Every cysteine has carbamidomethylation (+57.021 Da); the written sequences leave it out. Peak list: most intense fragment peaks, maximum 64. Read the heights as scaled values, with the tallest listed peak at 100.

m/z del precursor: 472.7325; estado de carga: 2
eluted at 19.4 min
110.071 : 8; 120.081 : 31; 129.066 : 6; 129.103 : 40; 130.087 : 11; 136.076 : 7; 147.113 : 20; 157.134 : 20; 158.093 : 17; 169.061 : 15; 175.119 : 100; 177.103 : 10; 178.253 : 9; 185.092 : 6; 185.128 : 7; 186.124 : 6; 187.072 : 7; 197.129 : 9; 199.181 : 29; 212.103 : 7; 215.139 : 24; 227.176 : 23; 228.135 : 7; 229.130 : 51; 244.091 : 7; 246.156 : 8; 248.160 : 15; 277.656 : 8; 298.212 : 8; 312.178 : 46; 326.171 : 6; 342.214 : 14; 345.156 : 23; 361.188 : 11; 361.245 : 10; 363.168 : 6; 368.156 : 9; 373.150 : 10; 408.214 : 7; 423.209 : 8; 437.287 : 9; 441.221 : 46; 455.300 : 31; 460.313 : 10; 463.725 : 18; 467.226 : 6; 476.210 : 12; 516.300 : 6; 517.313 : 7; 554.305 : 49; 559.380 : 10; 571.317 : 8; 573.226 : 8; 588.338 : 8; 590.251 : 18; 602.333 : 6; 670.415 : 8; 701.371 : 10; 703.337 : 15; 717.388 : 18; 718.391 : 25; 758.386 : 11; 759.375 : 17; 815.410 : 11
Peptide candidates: {"EGGFLEHR": "99%"}
PTMs: none
Molecular formula: C41H61N13O13
Precursor mass error: -0.8 ppm
Bonds covered: 7 of 7
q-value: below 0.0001
Neutral mass: 943.450 Da
Order not fixed by the main ion series: none
Peaks accounted for: Imm-H = 110.071; Imm-F = 120.081; y1-NH3 = 158.093; b2-H2O = 169.061; y1 = 175.119; b2 = 187.072; b3 = 244.091; y4^2+ = 277.656; y2 = 312.178; b4-H2O = 373.150; y7^2+ = 408.214; y3-H2O = 423.209; y3 = 441.221; precursor-H2O^2+ = 463.725; y4 = 554.305; y5 = 701.371; y7 = 815.410

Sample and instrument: Species sampled: Moorella thermoacetica ATCC 39073. Sample details: strain: ATCC 39073. Proteolysis: trypsin. Fragmentation by HCD; spectra measured on Orbitrap Fusion Lumos.